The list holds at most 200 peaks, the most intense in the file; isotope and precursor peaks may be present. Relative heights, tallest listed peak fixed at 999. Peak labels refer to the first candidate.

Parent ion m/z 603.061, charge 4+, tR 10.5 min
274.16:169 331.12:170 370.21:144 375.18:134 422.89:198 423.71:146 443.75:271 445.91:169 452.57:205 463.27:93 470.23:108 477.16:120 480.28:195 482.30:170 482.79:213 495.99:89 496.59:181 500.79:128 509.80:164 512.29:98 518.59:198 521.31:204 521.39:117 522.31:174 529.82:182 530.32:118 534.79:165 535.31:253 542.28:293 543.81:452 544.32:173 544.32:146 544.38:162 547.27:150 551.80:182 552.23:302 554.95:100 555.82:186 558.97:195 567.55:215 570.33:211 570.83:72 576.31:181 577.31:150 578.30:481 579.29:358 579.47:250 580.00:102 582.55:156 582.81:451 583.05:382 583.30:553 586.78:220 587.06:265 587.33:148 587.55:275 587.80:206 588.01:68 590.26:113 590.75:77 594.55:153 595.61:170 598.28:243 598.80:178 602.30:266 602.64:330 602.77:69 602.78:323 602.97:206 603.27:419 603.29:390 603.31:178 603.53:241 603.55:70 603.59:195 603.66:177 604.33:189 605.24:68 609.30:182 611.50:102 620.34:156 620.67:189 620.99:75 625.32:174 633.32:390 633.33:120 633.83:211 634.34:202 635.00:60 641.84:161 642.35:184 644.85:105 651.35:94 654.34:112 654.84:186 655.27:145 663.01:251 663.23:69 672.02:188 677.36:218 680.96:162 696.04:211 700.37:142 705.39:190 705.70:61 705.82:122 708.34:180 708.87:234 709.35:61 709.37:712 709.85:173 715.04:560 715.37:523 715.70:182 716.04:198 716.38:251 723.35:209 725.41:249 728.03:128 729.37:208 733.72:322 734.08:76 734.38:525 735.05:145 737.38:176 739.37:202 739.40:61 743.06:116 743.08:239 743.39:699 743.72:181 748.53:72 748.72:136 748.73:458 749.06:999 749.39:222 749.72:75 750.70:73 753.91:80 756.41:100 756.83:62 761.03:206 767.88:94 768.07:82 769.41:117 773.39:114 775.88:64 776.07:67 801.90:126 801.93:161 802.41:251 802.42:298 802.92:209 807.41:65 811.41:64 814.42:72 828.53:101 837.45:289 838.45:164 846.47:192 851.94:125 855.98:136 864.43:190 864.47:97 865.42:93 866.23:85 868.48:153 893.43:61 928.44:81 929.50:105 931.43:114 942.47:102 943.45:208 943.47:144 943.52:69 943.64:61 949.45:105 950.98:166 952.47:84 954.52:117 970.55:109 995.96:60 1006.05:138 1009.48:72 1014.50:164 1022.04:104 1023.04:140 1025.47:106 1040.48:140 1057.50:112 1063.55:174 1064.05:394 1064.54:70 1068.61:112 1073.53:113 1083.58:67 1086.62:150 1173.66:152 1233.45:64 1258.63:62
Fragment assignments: y5 552.23; y6 +R 708.34; y7 +V 807.41; y8 +G 864.43; y20++++ 542.28; b8++ 443.75; b10 +TV 1086.62; b10++ 543.81; b11 +S 1173.66; b11++ 587.33; b12++ +Q 651.35; b13++ +D 708.87; b14++ +E 773.39; b15++ +G 801.90; b17++ +VR 929.50; b20+++ +PST 715.04; b21+++ +T 748.72; y8-H2O++ 423.71; b8-H2O 868.48; b10-H2O 1068.61; b10-NH3++ 535.31; b12-H2O++ 642.35; b13-NH3++ 700.37; b20-NH3++ 1063.55; p-CH4SO++++ 587.06; p-NH3++++ 598.80; b10++ 13C 544.32; y6 13C 709.35; b20+++ 13C 715.37; b20+++ 13C2 715.70; b20+++ 13C3 716.04; b20-NH3++ 13C 1064.05
First choice: DKGDKKTITVSQDEGVRPSTTM[Oxidation]
P(correct): 90%
Modified residues: oxidation on M22
Elemental formula: C98H169N29O39S
Explained intensity: 18%
Bond coverage: 12 of 21
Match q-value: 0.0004

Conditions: Species: Mus musculus. There was no protease digestion in this experiment. Source instrument: timsTOF HT.